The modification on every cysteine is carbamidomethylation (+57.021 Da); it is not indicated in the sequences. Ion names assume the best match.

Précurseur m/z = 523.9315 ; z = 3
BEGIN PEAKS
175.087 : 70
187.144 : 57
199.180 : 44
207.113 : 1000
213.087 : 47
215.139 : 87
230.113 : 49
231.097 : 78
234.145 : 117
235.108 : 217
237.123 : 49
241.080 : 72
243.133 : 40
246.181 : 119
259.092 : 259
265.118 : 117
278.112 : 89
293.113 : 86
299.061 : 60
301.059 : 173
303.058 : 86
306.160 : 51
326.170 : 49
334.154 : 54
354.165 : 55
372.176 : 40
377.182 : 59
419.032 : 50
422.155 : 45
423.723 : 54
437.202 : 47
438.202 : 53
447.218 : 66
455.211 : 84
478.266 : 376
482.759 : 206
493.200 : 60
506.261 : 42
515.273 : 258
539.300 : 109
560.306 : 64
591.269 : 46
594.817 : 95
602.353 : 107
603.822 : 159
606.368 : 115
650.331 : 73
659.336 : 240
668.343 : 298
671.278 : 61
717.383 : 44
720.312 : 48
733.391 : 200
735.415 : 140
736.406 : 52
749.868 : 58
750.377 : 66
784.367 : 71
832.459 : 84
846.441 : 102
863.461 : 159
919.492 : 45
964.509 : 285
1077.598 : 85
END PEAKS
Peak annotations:
m/z 234.145: y2 +SK
m/z 478.266: y4 +PF
m/z 863.461: y7 +QEK
m/z 964.509: y8 +T
m/z 482.759: y8++
m/z 1077.598: y9 +L
m/z 539.300: y9++
m/z 603.822: y10++ +E
m/z 668.343: y11++ +E
m/z 749.868: y12++ +Y
m/z 235.108: b2 +AY
m/z 846.441: y7-NH3
m/z 423.723: y7-NH3++
m/z 594.817: y10-H2O++
m/z 659.336: y11-H2O++
m/z 207.113: a2
m/z 187.144: LT-CO internal
m/z 215.139: LT internal
m/z 230.113: TQ internal
m/z 231.097: EE-CO internal
m/z 241.080: EE-H2O internal
m/z 243.133: EL internal
m/z 259.092: EE internal
m/z 265.118: YE-CO internal
m/z 293.113: YE internal
m/z 354.165: EEL-H2O internal
m/z 372.176: EEL internal
m/z 422.155: YEE internal
Best hit: AYEELTQEKPFSK (prob. 99%)
Formula: C71H108N16O24 | Precursor error: +0.3 ppm | Bond coverage: 8 of 12 | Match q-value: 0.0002 | From protein: citrate synthase (unknown stereospecificity) (gltA, O66541) | Residues: 223-235 | Organism: Aquifex aeolicus | Precursor neutral mass: 1568.773 Da | Order taken from the database: Q7-K9, P10-F11, S12-K13

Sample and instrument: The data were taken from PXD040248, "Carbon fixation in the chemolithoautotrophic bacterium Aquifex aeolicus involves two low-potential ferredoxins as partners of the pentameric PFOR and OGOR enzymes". The sample was obtained from Aquifex aeolicus. Sample conditions: strain: VF5; material: cells; medium: SME mineral medium with thiosulfate under H2/CO2; time: late exponential phase; extract: total protein extract (5% SDS), S-Trap digestion. Digestion: trypsin. Acquisition: HCD on Q Exactive.